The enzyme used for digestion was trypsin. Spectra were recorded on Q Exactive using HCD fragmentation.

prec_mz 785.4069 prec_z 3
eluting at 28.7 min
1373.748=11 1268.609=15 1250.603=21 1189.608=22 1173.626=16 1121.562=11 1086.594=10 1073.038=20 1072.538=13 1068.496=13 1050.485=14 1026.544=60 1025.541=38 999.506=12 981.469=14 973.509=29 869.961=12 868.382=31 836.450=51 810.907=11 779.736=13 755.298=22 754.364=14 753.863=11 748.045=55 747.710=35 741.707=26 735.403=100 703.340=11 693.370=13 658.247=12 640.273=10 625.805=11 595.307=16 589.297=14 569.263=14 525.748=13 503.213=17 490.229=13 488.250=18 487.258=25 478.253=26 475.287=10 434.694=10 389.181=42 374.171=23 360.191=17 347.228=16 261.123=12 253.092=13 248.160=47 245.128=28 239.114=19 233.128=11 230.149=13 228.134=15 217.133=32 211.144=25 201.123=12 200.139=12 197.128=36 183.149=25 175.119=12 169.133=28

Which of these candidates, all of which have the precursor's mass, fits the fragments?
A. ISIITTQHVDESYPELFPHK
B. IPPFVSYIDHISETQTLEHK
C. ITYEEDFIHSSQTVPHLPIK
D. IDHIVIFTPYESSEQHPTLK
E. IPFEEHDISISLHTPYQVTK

Chosen: E (IPFEEHDISISLHTPYQVTK). Matched b and y ion counts: 1 for A, 2 for B, 0 for C, 0 for D and 18 for E.

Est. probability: 99%
Labelled peaks: 248.160 = y2, 347.228 = y3, 475.287 = y4, 735.403 = y6, 836.450 = y7, 973.509 = y8, 1086.594 = y9, 1173.626 = y10, 1373.748 = y12, 869.961 = y15++, 1072.538 = y18++, 747.710 = y19+++, 211.144 = b2, 487.258 = b4, 868.382 = b7, 434.694 = b7++, 981.469 = b8, 1068.496 = b9, 1268.609 = b11, 230.149 = y2-H2O, 478.253 = y8-H2O++, 1050.485 = b9-H2O, 525.748 = b9-H2O++, 1250.603 = b11-H2O, 625.805 = b11-H2O++, 183.149 = a2, 779.736 = parent-NH3+++, 200.139 = QV-CO internal, 201.123 = IS internal, 217.133 = PF-CO internal, 228.134 = QV internal, 233.128 = PY-CO internal, 239.114 = HT internal, 245.128 = PF internal, 253.092 = HD internal, 261.123 = PY internal, 374.171 = PFE internal, 389.181 = PYQ internal, 488.250 = PYQV internal, 490.229 = TPYQ internal, 503.213 = PFEE internal, 589.297 = PYQVT internal, 640.273 = PFEEH internal, 755.298 = PFEEHD internal, 748.045 = y19+++ M+1, 1073.038 = y18++ M+1